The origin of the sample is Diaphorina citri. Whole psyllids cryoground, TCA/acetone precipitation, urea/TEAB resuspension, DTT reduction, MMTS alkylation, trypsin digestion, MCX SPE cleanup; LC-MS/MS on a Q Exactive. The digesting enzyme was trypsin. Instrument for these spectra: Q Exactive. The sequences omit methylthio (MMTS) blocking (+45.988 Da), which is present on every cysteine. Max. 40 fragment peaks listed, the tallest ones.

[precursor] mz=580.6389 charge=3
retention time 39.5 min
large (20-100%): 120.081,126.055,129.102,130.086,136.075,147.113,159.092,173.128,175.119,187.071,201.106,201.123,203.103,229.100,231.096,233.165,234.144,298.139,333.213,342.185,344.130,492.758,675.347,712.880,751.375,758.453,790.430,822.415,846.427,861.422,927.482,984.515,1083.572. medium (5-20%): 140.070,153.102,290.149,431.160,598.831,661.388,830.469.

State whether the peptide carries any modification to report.
No.

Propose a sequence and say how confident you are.
LSDPMIVGHEASGIVSK
Confidence in the match: 99%

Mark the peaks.
y1-H2O: 129.10
a2: 173.13
b2: 201.12
y2: 234.14
y1: 147.11
y10: 984.52
y14 2+: 712.88
y1-NH3: 130.09
y11: 1083.57
internal-PM: 229.10
internal-PMI: 342.19
internal-DPM: 344.13
y3: 333.21
y8: 790.43
internal-PM-CO: 201.11
b3-H2O: 298.14
y9: 927.48
y10 2+: 492.76
internal-SDPM: 431.16
y12 2+: 598.83
y7: 661.39

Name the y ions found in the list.
y1, y2, y3, y7, y8, y9, y10, y11, y12 and y14.

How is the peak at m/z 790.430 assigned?
m/z 790.430 is assigned as y8, that is, the last 8 residues (EASGIVSK), charge 1+.

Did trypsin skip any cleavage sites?
Count: 0.

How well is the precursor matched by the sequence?
Referenced to the computed m/z of 580.6381, the error is +1.4 ppm.